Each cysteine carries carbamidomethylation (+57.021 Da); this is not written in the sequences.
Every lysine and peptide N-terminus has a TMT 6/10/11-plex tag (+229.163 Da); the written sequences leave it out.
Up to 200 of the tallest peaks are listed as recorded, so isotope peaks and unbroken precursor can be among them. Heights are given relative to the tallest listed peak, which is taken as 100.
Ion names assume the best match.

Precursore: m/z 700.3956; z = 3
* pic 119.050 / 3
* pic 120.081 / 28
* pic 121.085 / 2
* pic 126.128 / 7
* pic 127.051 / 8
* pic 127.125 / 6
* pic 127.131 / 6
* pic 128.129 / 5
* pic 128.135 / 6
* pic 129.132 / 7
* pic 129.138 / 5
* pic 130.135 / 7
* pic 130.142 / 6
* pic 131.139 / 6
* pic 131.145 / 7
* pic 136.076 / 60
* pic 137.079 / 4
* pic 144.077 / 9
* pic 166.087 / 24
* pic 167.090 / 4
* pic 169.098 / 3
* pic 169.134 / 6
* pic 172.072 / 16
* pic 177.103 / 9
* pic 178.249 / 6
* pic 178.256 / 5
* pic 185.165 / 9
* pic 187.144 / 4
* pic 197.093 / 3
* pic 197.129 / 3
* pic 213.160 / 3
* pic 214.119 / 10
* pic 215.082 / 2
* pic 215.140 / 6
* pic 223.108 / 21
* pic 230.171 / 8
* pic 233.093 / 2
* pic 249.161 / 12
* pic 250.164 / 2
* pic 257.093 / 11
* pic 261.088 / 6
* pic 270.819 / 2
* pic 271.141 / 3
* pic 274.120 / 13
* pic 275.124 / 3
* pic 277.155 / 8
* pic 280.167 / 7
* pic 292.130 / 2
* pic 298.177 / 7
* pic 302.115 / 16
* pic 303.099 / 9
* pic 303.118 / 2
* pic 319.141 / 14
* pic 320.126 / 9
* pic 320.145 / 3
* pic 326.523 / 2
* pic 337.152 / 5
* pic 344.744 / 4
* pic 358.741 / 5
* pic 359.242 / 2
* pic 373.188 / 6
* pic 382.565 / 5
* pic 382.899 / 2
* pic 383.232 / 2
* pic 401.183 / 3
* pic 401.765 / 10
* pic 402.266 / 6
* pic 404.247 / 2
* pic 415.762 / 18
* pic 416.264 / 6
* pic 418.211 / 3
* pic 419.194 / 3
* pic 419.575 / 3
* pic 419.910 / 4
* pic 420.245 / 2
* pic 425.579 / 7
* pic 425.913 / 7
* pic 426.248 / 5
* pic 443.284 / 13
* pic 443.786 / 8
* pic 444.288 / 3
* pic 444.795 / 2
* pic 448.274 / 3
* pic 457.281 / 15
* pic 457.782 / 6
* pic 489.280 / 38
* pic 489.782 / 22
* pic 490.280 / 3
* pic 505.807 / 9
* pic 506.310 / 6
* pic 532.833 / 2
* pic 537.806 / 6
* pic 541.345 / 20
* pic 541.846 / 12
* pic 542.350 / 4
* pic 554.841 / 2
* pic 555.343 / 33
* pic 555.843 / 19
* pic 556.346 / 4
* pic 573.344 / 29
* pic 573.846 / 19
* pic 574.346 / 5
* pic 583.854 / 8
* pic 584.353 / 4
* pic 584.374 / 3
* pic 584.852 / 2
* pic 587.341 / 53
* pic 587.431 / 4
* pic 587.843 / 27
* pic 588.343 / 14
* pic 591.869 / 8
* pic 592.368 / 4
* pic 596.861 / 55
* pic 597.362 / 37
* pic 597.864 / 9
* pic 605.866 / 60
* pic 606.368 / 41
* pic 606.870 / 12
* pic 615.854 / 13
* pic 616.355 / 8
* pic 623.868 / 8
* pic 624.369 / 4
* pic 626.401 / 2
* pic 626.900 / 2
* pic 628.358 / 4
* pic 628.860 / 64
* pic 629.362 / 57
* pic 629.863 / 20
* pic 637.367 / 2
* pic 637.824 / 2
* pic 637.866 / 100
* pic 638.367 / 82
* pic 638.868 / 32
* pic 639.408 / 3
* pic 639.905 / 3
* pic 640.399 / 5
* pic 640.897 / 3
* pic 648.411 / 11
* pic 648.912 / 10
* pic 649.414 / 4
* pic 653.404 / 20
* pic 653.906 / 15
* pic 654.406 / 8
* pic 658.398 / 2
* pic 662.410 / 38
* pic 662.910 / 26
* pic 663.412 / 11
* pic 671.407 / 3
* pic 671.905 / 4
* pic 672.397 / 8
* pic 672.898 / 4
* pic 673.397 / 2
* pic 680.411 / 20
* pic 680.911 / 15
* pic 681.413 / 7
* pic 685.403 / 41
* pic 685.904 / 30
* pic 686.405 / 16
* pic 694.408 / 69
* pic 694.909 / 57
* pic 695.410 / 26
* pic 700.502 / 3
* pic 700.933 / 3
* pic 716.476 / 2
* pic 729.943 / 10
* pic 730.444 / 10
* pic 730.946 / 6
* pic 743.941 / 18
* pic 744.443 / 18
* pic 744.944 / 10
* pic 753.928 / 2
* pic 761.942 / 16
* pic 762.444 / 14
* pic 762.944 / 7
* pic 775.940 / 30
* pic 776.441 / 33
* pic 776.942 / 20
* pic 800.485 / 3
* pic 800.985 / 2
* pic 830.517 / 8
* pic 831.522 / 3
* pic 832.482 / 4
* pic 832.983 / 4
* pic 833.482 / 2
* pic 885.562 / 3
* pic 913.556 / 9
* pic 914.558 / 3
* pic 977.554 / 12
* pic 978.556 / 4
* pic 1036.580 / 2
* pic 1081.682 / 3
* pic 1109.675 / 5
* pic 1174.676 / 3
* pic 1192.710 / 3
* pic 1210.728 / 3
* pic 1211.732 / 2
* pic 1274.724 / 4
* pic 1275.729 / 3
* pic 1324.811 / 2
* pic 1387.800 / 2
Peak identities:
Imm-F: 120.081
Imm-F iso1: 121.085
reporter ion: 126.128
reporter ion: 127.125
reporter ion: 127.131
reporter ion: 128.129
reporter ion: 128.135
reporter ion: 129.132
reporter ion: 129.138
reporter ion: 130.135
reporter ion: 130.142
reporter ion: 131.139
reporter ion: 131.145
Imm-Y: 136.076
Imm-Y iso1: 137.079
int NG-CO: 144.077
y1: 166.087
y1 iso1: 167.090
int PV-CO: 169.134
int NG: 172.072
int LV-CO: 185.165
int TI-CO: 187.144
int PV: 197.129
int LV: 213.160
int VN: 214.119
int TI: 215.140
y2: 223.108
whole tag: 230.171
int IY-CO: 249.161
int IY-CO iso1: 250.164
int VNG: 271.141
int IY: 277.155
int PVT-H2O: 280.167
int PVT: 298.177
y3-H2O: 319.141
y3-NH3: 320.126
y3-H2O iso1: 320.145
y3: 337.152
b2 2+: 358.741
b2 2+ iso1: 359.242
b3 2+: 415.762
b3 2+ iso1: 416.264
y4-H2O: 418.211
y4-NH3: 419.194
b4 2+: 489.280
b4 2+ iso1: 489.782
b4 2+ iso2: 490.280
b5 2+: 537.806
b6 2+: 587.341
b1: 587.431
b6 2+ iso1: 587.843
b6 2+ iso2: 588.343
b7-H2O 2+: 628.860
b7-H2O 2+ iso1: 629.362
b7-H2O 2+ iso2: 629.863
b7 2+: 637.866
b7 2+ iso1: 638.367
b7 2+ iso2: 638.868
b8-H2O 2+: 685.403
b8-H2O 2+ iso1: 685.904
b8-H2O 2+ iso2: 686.405
b8 2+: 694.408
b8 2+ iso1: 694.909
b8 2+ iso2: 695.410
b2: 716.476
b9 2+: 775.940
b9 2+ iso1: 776.441
b9 2+ iso2: 776.942
b3: 830.517
b3 iso1: 831.522
b10 2+: 832.482
b10 2+ iso1: 832.983
b10 2+ iso2: 833.482
b4-CH4SO: 913.556
b4-CH4SO iso1: 914.558
b4: 977.554
b4 iso1: 978.556
b6-CH4SO: 1109.675
b7-CH4SO: 1210.728
b7-CH4SO iso1: 1211.732
b7: 1274.724
b7 iso1: 1275.729
b8: 1387.800
Best hit: KENM(+15.99)PVTIYLVNGF (prob. 0.99)
Elemental formula: C91[13C]8H157N19[15N]2O26S
Monoisotopic mass: 2098.1538 Da
Precursor mass error: +5.3 ppm
Cleavages seen: 13 of 13
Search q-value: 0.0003
Organism: Desulfitobacterium hafniense
Precursor neutral mass: 2098.165 Da
Termini: one end was not made by the enzyme
Order taken from the database: none

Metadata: Species: Desulfitobacterium hafniense DCB-2. The sample: strain: DCB-2; material: cells; extract: OFF-Gel peptide fraction; fraction: 06. The peptides come from proteins digested with trypsin. Instrument used: Orbitrap Fusion Lumos. Fragmentation used: HCD.